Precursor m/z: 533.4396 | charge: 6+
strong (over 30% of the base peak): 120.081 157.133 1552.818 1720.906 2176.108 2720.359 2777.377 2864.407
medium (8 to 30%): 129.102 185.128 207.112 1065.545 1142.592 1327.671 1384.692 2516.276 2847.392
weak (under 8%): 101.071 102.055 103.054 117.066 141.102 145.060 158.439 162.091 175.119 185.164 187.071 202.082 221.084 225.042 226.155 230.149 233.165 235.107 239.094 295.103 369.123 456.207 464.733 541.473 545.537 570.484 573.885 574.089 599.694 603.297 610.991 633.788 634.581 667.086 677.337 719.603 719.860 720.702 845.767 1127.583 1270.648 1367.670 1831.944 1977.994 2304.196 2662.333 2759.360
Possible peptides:
- ALFSGGEETKPTEQPAPKAEAKPERQQDR 0.90
Precursor mass error: -0.5 ppm
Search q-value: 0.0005
Protein match: Ribonuclease E (rne, P21513)
Location: 580-608
Organism: Escherichia coli
Neutral mass: 3194.594 Da
Marked peaks:
mz,ion
175.119,y1
464.733,y7 2+
1127.583,y9
1327.671,y11
1552.818,y13
1720.906,y15
1977.994,y17
2176.108,y19
2304.196,y20
2720.359,y24
2777.377,y25
2864.407,y26
185.128,b2
1831.944,y16-NH3
2516.276,y22-H2O
2759.360,y25-H2O
2847.392,y26-NH3
157.133,a2
117.066,int(SG-CO)
145.060,int(SG)
187.071,int(GE)
202.082,int(SGG)
207.112,int(FS-CO)
226.155,int(KP)
230.149,int(TK)
235.107,int(FS)
456.207,int(PTEQ)
101.071,Q immonium
102.055,E immonium
120.081,F immonium

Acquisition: The sample is from Escherichia coli. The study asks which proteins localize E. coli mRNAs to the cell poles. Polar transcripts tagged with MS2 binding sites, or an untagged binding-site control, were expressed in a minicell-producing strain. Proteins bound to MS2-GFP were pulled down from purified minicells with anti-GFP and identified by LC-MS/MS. Conditions of this sample: strain: chi1488 (minicell-producing); material: minicells (cell poles); extract: anti-GFP pull-down of MS2-GFP-bound RNA, on-bead tryptic digest. The digesting enzyme was trypsin. MS used: Q Exactive Plus. Note that fragments of known charge are reported as if singly charged.